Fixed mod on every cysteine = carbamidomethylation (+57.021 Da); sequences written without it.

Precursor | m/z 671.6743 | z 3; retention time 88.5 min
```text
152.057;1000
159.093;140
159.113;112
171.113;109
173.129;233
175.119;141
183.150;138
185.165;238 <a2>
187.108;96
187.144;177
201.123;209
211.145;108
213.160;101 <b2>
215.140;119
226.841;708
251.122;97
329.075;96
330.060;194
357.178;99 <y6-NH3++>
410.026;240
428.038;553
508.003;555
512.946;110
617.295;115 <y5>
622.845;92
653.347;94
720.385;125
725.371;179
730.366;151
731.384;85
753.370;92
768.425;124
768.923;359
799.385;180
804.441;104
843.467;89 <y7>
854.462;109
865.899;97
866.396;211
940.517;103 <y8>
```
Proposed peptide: LVEYHQMTAPLIGYYSK (confidence 0.90)
Modified residues: none
Calculated monoisotopic mass: 2012.0077 Da
Cleavages seen: 4 of 16

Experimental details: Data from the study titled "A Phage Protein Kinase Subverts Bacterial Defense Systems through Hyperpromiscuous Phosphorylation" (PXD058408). The analysed material came from Escherichia coli. Cleaved with trypsin. Spectra were acquired by HCD fragmentation.